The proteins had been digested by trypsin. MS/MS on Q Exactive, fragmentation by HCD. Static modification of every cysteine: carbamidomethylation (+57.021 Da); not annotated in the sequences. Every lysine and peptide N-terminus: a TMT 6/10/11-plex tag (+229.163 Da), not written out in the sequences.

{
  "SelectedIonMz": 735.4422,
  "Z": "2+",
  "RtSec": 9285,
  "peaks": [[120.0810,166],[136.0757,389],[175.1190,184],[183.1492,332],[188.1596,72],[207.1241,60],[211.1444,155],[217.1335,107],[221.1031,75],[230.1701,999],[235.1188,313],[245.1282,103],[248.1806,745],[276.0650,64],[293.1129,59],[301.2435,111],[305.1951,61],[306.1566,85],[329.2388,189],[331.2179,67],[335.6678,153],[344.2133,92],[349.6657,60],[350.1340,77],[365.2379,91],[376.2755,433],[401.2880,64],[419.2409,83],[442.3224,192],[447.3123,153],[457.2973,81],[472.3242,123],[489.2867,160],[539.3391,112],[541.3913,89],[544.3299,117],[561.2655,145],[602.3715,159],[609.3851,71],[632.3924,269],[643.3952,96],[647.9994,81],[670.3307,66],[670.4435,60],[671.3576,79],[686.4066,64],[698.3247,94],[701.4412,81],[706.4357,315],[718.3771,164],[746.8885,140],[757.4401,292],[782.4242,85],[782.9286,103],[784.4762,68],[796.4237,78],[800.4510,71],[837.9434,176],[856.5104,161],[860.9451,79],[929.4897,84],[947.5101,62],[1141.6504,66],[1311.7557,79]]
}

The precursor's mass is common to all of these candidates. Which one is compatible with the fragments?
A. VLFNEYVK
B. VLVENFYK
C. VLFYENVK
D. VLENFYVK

(B)

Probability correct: 99%
Peak assignments:
  230.1701 whole tag
  376.2755 y1
  136.0757 Imm-Y
  442.3224 b2
  329.2388 b1
  120.0810 Imm-F
  539.3391 y2
  301.2435 a1
  541.3913 b3
  929.4897 y5
  800.4510 y4
  784.4762 b5
  1141.6504 y7
  686.4066 y3